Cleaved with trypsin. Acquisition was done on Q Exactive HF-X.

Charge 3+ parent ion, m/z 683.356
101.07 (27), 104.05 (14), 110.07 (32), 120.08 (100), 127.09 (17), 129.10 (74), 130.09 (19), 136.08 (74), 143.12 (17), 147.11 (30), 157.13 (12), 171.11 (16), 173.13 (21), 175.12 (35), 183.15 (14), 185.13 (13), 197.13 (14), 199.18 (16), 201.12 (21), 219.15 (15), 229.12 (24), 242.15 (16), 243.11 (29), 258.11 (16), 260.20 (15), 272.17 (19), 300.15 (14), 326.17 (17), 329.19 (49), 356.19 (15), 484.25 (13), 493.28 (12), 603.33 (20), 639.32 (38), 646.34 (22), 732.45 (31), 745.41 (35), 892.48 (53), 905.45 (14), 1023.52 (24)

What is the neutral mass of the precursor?
2047.046 Da; that is (m/z − 1.00728) times 3.

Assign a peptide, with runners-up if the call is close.
NQLQLSVGNAMFVQEELK (confidence 99%)

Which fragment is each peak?
147.11 → y(1)
260.20 → y(2)
646.34 → y(5)
745.41 → y(6)
892.48 → y(7)
1023.52 → y(8)
243.11 → b(2)
356.19 → b(3)
484.25 → b(4)
129.10 → y(1)-H2O
130.09 → y(1)-NH3
101.07 → imm Q
104.05 → imm M
120.08 → imm F

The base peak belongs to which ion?
m/z 120.08 is labelled imm F, which refers to the immonium ion of phenylalanine.